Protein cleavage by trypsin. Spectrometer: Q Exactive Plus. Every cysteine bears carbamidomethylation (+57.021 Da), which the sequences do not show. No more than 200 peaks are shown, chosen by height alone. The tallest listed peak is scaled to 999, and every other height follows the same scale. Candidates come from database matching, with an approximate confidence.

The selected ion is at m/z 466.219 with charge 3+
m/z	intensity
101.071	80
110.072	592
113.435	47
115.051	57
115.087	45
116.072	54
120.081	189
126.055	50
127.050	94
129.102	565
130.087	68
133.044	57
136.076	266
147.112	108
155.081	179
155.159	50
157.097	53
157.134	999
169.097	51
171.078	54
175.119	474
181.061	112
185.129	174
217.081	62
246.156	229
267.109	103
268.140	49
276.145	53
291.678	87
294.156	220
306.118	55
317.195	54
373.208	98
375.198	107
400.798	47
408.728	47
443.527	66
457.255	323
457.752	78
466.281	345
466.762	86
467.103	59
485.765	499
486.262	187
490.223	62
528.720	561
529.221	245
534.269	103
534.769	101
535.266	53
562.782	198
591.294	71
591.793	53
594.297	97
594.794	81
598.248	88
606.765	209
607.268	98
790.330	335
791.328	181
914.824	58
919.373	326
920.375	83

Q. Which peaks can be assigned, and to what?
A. 110.072 imm(H), 129.102 int. GV-CO, 157.097 int. GV, 157.134 a2, 175.119 y1, 185.129 b2, 246.156 y2, 267.109 int. HE, 294.156 int. GVH, 375.198 y3, 490.223 y4, 528.720 y9++, 529.221 y9++ isotope, 598.248 y11-NH3++, 606.765 y11++, 607.268 y11++ isotope, 790.330 y7, 791.328 y7 isotope, 919.373 y8, 920.375 y8 isotope

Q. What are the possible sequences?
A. ALGVHEGNEDEAR
Conf.: high, 99%

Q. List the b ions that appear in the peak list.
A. b2.

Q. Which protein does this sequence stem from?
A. DEAD/DEAH box helicase domain-containing protein (TGGT1_285660B, S7UMZ2), residues 177 to 189 (other genes whose proteins hold it: 1).